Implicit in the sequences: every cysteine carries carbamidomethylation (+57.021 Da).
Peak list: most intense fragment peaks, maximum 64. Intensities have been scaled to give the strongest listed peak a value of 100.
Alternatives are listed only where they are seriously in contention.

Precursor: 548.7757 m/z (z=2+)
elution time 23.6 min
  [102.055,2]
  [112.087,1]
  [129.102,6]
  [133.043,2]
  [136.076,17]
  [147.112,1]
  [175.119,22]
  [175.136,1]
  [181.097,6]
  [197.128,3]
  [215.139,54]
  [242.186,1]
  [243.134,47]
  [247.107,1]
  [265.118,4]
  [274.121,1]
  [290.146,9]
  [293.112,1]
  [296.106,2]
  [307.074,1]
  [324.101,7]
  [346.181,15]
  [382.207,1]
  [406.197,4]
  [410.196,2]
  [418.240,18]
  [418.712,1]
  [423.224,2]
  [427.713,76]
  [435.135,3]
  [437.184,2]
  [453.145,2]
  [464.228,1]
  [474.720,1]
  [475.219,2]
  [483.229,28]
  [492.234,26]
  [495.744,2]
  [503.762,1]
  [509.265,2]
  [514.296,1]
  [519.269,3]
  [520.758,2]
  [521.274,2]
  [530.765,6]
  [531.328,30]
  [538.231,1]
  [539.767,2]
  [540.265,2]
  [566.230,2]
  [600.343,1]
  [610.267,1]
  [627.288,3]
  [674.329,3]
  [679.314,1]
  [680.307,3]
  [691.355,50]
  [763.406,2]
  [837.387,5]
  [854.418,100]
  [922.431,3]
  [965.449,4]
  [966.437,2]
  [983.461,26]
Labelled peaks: 175.12: y1, 290.15: y2, 418.24: y3, 531.33: y4, 691.36: y5, 346.18: y5 2+, 854.42: y6, 427.71: y6 2+, 983.46: y7, 492.23: y7 2+, 243.13: b2, 406.20: b3, 566.23: b4, 679.31: b5, 922.43: b7, 514.30: y4-NH3, 674.33: y5-NH3, 837.39: y6-NH3, 418.71: y6-H2O 2+, 965.45: y7-H2O, 966.44: y7-NH3, 483.23: y7-H2O 2+, 215.14: a2, 538.23: a4, 539.77: p-H2O 2+, 540.27: p-NH3 2+, 242.19: int. LK, 265.12: int. EY-CO, 274.12: int. CL, 293.11: int. EY, 296.11: int. YC-CO, 324.10: int. YC, 435.14: int. EYC-H2O, 437.18: int. YCL, 453.15: int. EYC, 102.06: Imm-E, 112.09: Imm-R-NH3, 133.04: Imm-C(cam), 136.08: Imm-Y
Likeliest peptide: LEYCLKDR
Match probability: 99%
Mods: only the fixed ones
Calculated mass: 1095.5383 Da
Error: -1.3 ppm
Matched intensity: 91%
Order taken from the database: none

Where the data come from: Conditions of this sample: run type: standard. Peptides were fragmented with HCD. Material: synthetic peptides.